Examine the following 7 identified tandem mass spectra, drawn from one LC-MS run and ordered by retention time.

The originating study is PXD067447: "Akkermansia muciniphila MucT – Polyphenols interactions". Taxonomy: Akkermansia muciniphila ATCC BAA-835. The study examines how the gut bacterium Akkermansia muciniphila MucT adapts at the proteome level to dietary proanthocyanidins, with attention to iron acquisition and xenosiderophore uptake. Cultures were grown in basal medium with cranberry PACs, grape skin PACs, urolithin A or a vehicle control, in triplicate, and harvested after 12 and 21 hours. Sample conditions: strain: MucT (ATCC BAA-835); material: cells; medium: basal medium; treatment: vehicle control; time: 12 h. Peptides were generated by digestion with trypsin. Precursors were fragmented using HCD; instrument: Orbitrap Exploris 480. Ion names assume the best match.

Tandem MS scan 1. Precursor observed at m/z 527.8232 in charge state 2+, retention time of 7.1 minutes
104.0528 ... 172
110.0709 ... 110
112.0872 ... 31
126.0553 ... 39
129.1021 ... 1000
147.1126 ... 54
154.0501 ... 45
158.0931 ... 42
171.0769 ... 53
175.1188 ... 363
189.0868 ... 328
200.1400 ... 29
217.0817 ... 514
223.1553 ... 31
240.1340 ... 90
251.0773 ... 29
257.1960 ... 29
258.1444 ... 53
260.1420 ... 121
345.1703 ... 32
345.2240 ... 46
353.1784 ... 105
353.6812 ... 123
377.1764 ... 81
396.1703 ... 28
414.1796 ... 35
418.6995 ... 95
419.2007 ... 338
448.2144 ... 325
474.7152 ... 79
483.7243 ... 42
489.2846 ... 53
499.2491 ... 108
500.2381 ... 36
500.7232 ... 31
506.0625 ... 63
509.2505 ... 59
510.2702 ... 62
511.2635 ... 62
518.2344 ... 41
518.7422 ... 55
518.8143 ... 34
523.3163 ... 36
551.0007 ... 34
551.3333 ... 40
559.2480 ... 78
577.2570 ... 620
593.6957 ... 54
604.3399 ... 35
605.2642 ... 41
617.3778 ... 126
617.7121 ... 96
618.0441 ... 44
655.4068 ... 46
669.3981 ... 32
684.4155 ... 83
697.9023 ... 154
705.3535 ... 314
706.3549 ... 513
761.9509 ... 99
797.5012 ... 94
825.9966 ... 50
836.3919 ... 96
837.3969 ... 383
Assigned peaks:
mz,ion
129.1021,y(1)-18
797.5012,y(8)
240.1340,b(2)-18
684.4155,y(7)
147.1126,y(1)
258.1444,b(2)
518.8143,p-18^2
669.3981,b(6)
112.0872,immonium R-17
200.1400,y(2)-18
Peptide call: EKIAARPAAK - 85%
Share of listed intensity explained: 18% | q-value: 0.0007 | Neutral mass: 1053.632 Da | Order not shown by the fragments: E1-K2, A4-R6, P7-A9
Likely interfering peptide: SEMKEASDR, charge 2, m/z 526.74; its peaks: y(1) 175.1188, b(2) 217.0817, y(3) 377.1764, y(4) 448.2144, y(5) 577.2570, y(6) 705.3535, y(7) 836.3919

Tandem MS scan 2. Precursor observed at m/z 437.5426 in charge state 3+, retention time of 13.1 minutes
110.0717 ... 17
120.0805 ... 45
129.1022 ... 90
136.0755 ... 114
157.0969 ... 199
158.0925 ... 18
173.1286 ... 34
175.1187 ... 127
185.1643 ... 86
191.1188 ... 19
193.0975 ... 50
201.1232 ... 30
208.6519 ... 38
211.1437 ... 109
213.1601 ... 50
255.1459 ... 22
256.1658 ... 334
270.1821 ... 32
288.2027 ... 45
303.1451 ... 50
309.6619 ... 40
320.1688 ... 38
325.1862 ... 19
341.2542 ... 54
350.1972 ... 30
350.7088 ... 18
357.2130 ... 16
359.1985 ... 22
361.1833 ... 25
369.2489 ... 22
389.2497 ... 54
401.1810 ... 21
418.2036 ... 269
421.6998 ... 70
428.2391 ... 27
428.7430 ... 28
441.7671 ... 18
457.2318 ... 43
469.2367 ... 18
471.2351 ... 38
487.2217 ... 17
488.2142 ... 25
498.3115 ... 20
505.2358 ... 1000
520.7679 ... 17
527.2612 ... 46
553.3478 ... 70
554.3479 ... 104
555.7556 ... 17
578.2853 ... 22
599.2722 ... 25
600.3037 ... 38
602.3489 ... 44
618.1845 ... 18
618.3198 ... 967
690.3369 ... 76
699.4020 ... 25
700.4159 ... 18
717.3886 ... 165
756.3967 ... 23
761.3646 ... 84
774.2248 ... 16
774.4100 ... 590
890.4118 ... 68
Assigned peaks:
mz,ion
175.1187,y(1)
136.0755,immonium Y
761.3646,y(6)
690.3369,y(5)
890.4118,y(7)
527.2612,y(4)
173.1286,a(2)
201.1232,b(2)
599.2722,y(10)^2
158.0925,y(1)-17
555.7556,y(9)^2
110.0717,immonium H
Peptide call: LSGYEAYNHTR - 90%
Share of listed intensity explained: 11% | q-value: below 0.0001 | Neutral mass: 1309.606 Da | Order not shown by the fragments: G3-Y4, N8-T10

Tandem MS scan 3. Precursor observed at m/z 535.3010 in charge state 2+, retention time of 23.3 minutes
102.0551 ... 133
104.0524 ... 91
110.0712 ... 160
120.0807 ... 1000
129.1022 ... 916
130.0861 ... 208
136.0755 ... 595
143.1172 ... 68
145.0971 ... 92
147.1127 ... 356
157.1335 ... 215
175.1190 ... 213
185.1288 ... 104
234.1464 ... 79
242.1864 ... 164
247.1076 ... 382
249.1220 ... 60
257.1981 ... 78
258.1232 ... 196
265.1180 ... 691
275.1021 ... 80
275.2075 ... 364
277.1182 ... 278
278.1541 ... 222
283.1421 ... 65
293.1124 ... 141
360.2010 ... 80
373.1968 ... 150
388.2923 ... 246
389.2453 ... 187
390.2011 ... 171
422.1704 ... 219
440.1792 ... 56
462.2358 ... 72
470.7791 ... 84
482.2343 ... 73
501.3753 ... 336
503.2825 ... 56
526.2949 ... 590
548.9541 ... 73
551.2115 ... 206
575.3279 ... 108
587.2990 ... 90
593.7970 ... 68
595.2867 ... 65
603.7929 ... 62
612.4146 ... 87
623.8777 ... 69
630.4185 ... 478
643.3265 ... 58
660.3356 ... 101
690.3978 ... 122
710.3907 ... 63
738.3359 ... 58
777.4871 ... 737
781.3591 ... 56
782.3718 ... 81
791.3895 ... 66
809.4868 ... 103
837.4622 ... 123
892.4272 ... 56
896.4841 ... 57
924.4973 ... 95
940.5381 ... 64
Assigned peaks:
mz,ion
120.0807,immonium F
129.1022,y(1)-18
777.4871,y(6)
265.1180,a(2)
136.0755,immonium Y
526.2949,p-18^2
630.4185,y(5)
275.2075,y(2)
147.1127,y(1)
501.3753,y(4)
277.1182,int. FE
388.2923,y(3)
422.1704,b(3)-18
130.0861,y(1)-17
551.2115,b(4)-18
389.2453,y(6)^2
390.2011,int. FEI
242.1864,int. IK
293.1124,b(2)
102.0551,a(1)
612.4146,y(5)-18
470.7791,y(7)^2
275.1021,b(2)-18
257.1981,y(2)-18
249.1220,int. FE-28
440.1792,b(3)
503.2825,int. FEII
Peptide call: EYFEIIKK - 99%
Share of listed intensity explained: 69% | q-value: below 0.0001 | Neutral mass: 1068.587 Da | Order not shown by the fragments: none

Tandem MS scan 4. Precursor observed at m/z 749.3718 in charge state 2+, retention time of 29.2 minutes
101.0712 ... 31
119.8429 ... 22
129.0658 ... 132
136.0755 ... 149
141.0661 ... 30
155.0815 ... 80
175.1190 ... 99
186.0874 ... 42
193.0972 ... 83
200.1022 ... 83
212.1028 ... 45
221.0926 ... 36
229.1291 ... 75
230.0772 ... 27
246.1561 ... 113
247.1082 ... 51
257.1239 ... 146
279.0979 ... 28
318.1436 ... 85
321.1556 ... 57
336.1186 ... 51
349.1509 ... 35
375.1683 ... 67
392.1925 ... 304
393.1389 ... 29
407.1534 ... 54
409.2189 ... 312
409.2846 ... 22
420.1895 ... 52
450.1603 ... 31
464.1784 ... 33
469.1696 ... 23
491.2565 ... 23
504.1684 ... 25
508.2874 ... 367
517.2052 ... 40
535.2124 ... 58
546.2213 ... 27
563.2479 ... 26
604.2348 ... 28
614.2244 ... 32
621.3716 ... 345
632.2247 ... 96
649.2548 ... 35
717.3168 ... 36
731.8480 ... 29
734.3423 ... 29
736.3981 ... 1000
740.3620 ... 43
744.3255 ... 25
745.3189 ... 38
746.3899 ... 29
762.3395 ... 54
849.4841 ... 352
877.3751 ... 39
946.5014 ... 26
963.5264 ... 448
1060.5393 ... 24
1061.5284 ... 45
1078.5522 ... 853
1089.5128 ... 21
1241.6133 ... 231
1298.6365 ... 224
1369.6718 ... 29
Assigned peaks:
mz,ion
736.3981,y(6)
1078.5522,y(9)
963.5264,y(8)
508.2874,y(4)
849.4841,y(7)
621.3716,y(5)
409.2189,y(3)
392.1925,y(3)-17
1241.6133,y(10)
1298.6365,y(11)
136.0755,immonium Y
257.1239,b(4)
129.0658,b(2)
246.1561,y(2)
175.1190,y(1)
632.2247,b(7)-17
200.1022,b(3)
193.0972,int. GY-28
229.1291,y(2)-17
535.2124,b(6)
762.3395,b(8)
407.1534,int. AGYD
420.1895,b(5)
336.1186,int. GYD
1061.5284,y(9)-17
740.3620,p-18^2
186.0874,int. GAG
517.2052,b(6)-18
877.3751,b(9)
745.3189,b(8)-17
221.0926,int. GY
649.2548,b(7)
349.1509,int. GAGY
101.0712,a(2)
450.1603,int. GYDN
734.3423,a(8)
393.1389,int. YDN
1369.6718,y(12)
279.0979,int. YD
230.0772,int. DN
946.5014,y(8)-17
744.3255,b(8)-18
1060.5393,y(9)-18
491.2565,y(4)-17
1089.5128,b(11)
Peptide call: AGAGYDNIDIVYAR - 99%
Share of listed intensity explained: 89% | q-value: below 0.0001 | Neutral mass: 1496.729 Da | Order not shown by the fragments: A1-G2

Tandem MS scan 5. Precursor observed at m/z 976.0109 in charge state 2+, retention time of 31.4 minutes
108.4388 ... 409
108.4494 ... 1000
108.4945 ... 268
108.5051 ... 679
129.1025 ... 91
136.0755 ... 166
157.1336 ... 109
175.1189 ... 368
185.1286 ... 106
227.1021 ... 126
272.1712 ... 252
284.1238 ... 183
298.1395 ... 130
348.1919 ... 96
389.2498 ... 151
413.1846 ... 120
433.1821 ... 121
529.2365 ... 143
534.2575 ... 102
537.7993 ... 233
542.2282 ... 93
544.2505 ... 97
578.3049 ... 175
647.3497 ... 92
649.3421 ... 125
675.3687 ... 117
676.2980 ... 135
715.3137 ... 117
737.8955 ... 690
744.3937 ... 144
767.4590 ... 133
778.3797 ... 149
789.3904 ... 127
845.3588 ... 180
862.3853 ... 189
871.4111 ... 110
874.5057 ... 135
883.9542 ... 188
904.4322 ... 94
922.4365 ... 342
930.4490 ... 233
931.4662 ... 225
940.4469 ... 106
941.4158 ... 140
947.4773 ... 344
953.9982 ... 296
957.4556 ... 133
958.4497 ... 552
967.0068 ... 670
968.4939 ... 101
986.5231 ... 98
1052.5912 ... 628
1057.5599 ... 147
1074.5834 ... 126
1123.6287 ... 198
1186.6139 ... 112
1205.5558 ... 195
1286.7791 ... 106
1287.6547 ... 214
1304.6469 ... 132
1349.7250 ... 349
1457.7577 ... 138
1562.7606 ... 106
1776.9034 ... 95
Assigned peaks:
mz,ion
737.8955,y(13)^2
967.0068,p-18^2
175.1189,y(1)
537.7993,y(9)^2
930.4490,b(9)-18
1287.6547,y(11)-17
883.9542,y(15)^2
136.0755,immonium Y
389.2498,y(3)
1057.5599,y(9)-17
744.3937,y(6)-17
1457.7577,y(13)-17
874.5057,y(7)
1074.5834,y(9)
1186.6139,y(10)-17
157.1336,a(2)
185.1286,b(2)
1562.7606,b(14)
534.2575,b(5)
986.5231,y(8)-17
348.1919,b(3)
1776.9034,b(16)
647.3497,b(6)
Peptide call: AIYEGLTEAEISREITR - 99%
Share of listed intensity explained: 33% | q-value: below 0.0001 | Neutral mass: 1950.007 Da | Order not shown by the fragments: A1-I2, T7-E8, A9-E10, I11-E14, I15-T16
Likely interfering peptide: HGGNIVAEGSPADVASNPEAPTSPWLVPR, charge 3, m/z 975.82; its peaks: y(2) 272.1712, b(6) 578.3049, b(7) 649.3421, y(6) 767.4590, b(8) 778.3797, b(10) 922.4365, y(9) 1052.5912, y(10) 1123.6287, b(13) 1205.5558, y(12) 1349.7250

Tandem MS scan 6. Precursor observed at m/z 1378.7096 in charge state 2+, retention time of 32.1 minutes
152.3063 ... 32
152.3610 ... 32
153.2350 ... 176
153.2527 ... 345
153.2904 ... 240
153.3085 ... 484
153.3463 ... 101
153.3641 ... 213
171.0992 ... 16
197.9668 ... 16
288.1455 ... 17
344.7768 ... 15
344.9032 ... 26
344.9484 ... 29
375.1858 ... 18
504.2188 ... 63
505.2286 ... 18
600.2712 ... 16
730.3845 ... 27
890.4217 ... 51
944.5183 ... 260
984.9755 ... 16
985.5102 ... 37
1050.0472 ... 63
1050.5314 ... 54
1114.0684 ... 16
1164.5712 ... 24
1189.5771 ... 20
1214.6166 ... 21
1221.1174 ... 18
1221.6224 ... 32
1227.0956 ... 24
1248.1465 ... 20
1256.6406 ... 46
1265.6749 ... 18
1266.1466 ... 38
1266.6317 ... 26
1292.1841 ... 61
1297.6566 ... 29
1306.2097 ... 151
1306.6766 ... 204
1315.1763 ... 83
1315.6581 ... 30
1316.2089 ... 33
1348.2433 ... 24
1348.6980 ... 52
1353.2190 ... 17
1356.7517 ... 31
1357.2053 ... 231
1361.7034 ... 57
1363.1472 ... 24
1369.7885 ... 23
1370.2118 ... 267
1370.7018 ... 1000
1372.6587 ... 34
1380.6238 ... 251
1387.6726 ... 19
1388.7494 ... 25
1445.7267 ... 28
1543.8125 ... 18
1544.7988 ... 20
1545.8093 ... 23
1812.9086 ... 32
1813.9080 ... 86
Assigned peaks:
mz,ion
1370.7018,b(13)-17
1370.2118,p-17^2
944.5183,y(8)
504.2188,b(4)
890.4217,b(8)
985.5102,y(19)^2
1812.9086,b(18)
730.3845,b(6)
375.1858,b(3)
1543.8125,b(15)
288.1455,b(2)
600.2712,b(5)-17
Peptide call: RMSELIGCPVTTVGVGPDREQTIAVQ - 90%
Share of listed intensity explained: 33% | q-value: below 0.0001 | Neutral mass: 2755.405 Da | Order not shown by the fragments: R1-M2, P9-V15, G16-D18, R19-Q26

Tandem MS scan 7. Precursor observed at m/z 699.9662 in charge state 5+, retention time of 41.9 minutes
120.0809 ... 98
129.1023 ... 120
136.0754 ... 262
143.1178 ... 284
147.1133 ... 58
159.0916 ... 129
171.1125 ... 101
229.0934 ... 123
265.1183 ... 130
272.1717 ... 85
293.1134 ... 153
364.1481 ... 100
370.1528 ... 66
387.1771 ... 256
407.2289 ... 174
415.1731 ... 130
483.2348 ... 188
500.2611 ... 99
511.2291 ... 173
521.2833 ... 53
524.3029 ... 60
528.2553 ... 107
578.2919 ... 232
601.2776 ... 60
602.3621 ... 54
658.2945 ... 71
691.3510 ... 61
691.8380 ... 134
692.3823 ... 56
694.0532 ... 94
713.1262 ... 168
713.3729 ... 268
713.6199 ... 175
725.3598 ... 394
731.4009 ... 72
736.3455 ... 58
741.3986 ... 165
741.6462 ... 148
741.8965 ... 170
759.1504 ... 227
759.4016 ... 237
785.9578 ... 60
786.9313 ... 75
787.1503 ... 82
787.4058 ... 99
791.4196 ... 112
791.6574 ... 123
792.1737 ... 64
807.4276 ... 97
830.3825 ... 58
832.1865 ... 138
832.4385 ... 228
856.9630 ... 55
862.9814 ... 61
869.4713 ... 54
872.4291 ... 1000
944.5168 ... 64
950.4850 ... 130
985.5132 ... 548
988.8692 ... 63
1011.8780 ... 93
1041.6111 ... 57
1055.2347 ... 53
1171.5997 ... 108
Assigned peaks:
mz,ion
872.4291,b(8)-18
143.1178,a(2)
136.0754,immonium Y
407.2289,y(8)-17^2
950.4850,y(26)^3
159.0916,immonium W
129.1023,y(1)-18
171.1125,b(2)
364.1481,int. YEA
1011.8780,y(28)^3
731.4009,y(7)
785.9578,y(15)^2
524.3029,y(15)^3
147.1133,y(1)
602.3621,y(6)
869.4713,y(24)^3
Peptide call: AVYEALGWDVRQIDGHDIRAIESAVEAAKNAK - 90%
Share of listed intensity explained: 30% | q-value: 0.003 | Neutral mass: 3494.795 Da | Order not shown by the fragments: A1-V2, Y3-E4, A5-L6, G7-W8, D9-D17, I18-V25, A27-A31
Likely interfering peptide: GGNWLFFGNPYK, charge 2, m/z 700.34; its peaks: b(3) 229.0934, b(4) 415.1731, b(5) 528.2553, y(5) 578.2919, y(6) 725.3598, y(8) 985.5132, y(9) 1171.5997